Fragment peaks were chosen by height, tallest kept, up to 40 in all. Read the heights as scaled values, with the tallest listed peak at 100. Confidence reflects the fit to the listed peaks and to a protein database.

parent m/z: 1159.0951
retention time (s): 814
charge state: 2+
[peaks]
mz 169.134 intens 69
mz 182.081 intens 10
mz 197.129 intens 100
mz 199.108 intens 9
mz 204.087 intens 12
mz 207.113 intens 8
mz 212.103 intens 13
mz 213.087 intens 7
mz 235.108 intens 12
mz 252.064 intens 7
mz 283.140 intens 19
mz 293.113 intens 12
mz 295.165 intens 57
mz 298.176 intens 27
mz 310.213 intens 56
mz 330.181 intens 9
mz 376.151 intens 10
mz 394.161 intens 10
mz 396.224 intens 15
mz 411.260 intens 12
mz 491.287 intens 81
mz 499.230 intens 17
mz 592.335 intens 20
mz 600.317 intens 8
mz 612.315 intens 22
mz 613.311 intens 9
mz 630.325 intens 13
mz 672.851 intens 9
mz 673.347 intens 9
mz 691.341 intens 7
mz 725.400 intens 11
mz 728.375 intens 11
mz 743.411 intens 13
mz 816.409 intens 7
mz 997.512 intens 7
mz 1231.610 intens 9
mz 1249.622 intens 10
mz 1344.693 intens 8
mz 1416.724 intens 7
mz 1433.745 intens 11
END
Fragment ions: 182.081 y1; 283.140 internal PNA; 295.165 y2; 298.176 internal TPV; 310.213 internal PVL; 330.181 b3-18; 376.151 internal YET-18; 394.161 internal YET; 396.224 internal PNAL; 411.260 internal TPVL; 491.287 y4; 592.335 y5; 600.317 internal PNALGF; 612.315 b6-18; 630.325 b6; 725.400 b7-18; 743.411 b7; 1231.610 b12-18; 1249.622 b12; 1344.693 b13-18; 1416.724 b14-17; 1433.745 b14
Call: LSFPNALGFQSSIAYETPVLY
Match probability: 0.90
Modified residues: none
Elemental formula: C110H161N23O32
Mass error: +3.4 ppm
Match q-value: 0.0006
Measured neutral mass: 2316.176 Da
Peptide ends: one end was not made by the enzyme
Residues whose order the peaks leave open: L1-A6, G8-S12, I13-A14, Y15-E16, P18-V19

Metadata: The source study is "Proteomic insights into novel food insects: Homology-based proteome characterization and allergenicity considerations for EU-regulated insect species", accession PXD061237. Conditions of this sample: material: dried whole insect powder. The proteins had been digested by trypsin. Instrument of acquisition: Q Exactive HF.